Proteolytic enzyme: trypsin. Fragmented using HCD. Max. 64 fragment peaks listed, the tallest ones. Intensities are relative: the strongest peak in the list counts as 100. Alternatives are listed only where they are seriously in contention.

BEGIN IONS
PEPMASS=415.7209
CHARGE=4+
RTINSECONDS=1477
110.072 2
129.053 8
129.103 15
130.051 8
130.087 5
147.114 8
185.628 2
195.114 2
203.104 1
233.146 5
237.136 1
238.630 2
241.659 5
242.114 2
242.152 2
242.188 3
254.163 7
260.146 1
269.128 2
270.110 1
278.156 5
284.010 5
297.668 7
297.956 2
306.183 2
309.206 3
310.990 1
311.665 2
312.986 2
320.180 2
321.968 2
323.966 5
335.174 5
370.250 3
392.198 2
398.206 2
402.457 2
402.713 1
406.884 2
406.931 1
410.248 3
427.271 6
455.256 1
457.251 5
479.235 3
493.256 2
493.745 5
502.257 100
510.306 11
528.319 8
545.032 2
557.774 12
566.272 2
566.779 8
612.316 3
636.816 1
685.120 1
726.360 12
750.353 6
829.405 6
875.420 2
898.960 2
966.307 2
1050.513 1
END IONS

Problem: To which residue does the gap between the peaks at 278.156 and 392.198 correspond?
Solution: The difference is 114.042, which corresponds to asparagine (N), residue mass 114.043.

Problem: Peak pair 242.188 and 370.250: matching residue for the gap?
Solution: The residue matching the gap of 128.062 is glutamine (Q), residue mass 128.059.

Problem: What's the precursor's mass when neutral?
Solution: 1658.854 Da. Working: subtract the proton mass 1.00728 from the m/z, then multiply by 4.

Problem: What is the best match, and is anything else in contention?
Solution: KLQGTEPRPSSSNMK
How sure: almost certain
Also possible: none

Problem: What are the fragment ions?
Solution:
129.103 y1-H2O
130.087 y1-NH3
147.114 y1
185.628 b3++
242.152 int LQ
242.188 b2
254.163 int PR
260.146 y2-H2O
278.156 y2
320.180 b6-H2O++
335.174 y9+++
370.250 b3
392.198 y3
410.248 b4-NH3
427.271 b4
479.235 y4
493.256 y9-H2O++
493.745 y9-NH3++
502.257 y9++
510.306 b5-H2O
528.319 b5
557.774 y10-H2O++
566.779 y10++
612.316 int PRPSSS
636.816 y12-H2O++
750.353 y7

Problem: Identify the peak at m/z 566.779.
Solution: The peak at m/z 566.779 belongs to y10++, i.e. the last 10 residues (EPRPSSSNMK), charge 2+.

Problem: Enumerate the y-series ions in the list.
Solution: y1, y2, y3, y4, y7, y9 and y10.